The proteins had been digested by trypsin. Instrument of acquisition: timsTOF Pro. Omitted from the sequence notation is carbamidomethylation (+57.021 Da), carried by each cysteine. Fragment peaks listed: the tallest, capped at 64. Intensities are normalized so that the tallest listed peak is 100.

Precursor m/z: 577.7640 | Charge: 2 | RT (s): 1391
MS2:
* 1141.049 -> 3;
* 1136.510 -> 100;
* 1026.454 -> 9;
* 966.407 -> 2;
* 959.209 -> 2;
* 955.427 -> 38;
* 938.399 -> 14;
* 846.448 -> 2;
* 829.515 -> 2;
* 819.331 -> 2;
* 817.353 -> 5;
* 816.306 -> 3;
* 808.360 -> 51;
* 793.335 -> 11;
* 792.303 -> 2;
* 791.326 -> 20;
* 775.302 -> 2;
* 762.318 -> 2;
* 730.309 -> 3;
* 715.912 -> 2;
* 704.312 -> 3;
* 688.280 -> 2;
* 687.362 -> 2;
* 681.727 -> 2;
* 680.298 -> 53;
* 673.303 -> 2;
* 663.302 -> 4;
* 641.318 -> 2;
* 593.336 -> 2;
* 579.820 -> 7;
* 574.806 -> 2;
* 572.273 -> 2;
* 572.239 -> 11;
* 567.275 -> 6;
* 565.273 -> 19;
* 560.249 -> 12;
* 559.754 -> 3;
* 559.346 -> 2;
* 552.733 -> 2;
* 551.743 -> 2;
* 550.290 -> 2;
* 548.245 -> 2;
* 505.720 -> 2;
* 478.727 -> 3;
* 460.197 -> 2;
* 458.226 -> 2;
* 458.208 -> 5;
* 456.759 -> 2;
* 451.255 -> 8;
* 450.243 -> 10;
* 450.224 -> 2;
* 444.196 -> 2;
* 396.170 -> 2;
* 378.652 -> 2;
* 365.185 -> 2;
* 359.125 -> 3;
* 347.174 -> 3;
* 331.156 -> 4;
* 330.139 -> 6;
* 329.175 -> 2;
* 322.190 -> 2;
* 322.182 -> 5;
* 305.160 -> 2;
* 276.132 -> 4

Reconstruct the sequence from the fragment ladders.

With a charge of 2+, the precursor at m/z 577.7640 amounts to 1153.513 Da as a neutral molecule.

y series, C-terminal end first, starting from the mass of water plus a proton (19.018):
y2 322.190: +303.172 = a mass that would fit F + R
y3 450.243: +128.053 = Q
y4 565.273: +115.030 = D
y5 680.298: +115.025 = D
y6 808.360: +128.062 = Q
y7 955.427: +147.067 = F
y8 1026.454: +71.027 = A
Remainder from the last y ion to MH+: 128.07 = Q

These singly charged ions give only part of the sequence: QAFQDDQ[303.172 Da].

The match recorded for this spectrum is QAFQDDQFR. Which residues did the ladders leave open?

303.172: FR, 303.170 by calculation
Whole peptide: calculated 1153.515 Da, measured 1153.513.

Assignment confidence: 99%
Peak identities:
m/z 322.190: y2
m/z 450.243: y3
m/z 565.273: y4
m/z 680.298: y5
m/z 808.360: y6
m/z 955.427: y7
m/z 1026.454: y8
m/z 347.174: b3
m/z 305.160: y2-NH3
m/z 548.245: y4-NH3
m/z 791.326: y6-NH3
m/z 396.170: y6-NH3²⁺
m/z 938.399: y7-NH3
m/z 330.139: b3-NH3
m/z 458.208: b4-NH3
m/z 572.239: b5-H2O
m/z 816.306: b7-NH3
m/z 276.132: FQ internal